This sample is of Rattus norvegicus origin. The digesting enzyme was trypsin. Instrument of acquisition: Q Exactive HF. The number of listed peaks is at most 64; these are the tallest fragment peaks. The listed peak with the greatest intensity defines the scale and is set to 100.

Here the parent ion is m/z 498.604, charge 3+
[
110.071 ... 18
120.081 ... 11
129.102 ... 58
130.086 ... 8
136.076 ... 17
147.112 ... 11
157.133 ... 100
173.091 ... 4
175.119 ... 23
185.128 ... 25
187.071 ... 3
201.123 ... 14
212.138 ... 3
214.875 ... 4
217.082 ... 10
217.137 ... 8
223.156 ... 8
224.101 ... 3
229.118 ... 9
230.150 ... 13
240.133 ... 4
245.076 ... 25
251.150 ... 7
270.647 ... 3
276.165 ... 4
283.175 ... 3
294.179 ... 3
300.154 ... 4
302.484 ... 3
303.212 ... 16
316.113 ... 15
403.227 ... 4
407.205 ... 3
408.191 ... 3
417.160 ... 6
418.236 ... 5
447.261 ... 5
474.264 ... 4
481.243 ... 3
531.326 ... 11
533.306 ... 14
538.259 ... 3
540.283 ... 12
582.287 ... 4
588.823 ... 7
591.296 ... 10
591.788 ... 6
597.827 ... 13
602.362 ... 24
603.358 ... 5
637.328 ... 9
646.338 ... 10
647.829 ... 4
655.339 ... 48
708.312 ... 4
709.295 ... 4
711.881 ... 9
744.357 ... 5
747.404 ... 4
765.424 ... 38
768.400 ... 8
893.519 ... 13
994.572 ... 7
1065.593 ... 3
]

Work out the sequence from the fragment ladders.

The 3+ precursor at m/z 498.604 corresponds to a neutral mass of 1492.790 Da.

y ions read from the C-terminal end; the starting point is water plus a proton (19.018):
y1 147.112: +128.094 = K
y2 303.212: +156.100 = R
y3 418.236: +115.024 = D
y4 531.326: +113.090 = L/I
y5 602.362: +71.036 = A
y6 765.424: +163.062 = Y
y7 893.519: +128.095 = K
y8 994.572: +101.053 = T
y9 1065.593: +71.021 = A
Taking the last y ion from MH+ leaves 428.20 = a stretch of undetermined residues

b series (read from the N-terminus; start 1.007, a proton):
b2 185.128: +184.121 = a gap that fits A + L/I (order open)
b3 300.154: +115.026 = D

The complement of y 1065.593 lies 129.06 from b 300.154: E

Together the steps give (184.121 Da)DEATKYALDRK, with each open stretch written as its mass. L = Leu or Ile.

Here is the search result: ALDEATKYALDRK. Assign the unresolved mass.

184.121: AL, 184.121 by calculation
Peptide mass: 1492.789 Da (calculated).

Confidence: 99%
Assignments: 157.133: a2, 129.102: y1-H2O, 655.339: y11++, 765.424: y6, 245.076: internal DE, 185.128: b2, 602.362: y5, 136.076: immonium Y, 303.212: y2, 316.113: internal DEA, 201.123: internal LD-CO, 533.306: y9++, 893.519: y7, 230.150: internal TK, 597.827: y10++, 147.112: y1, 531.326: y4, 217.082: internal DE-CO, 646.338: y11-H2O++, 229.118: internal LD, 711.881: y12++, 130.086: y1-NH3, 994.572: y8, 588.823: y10-H2O++, 417.160: internal DEAT, 447.261: y7++, 418.236: y3, 300.154: b3, 173.091: internal AT, 747.404: y6-H2O, 1065.593: y9, 212.138: internal TK-H2O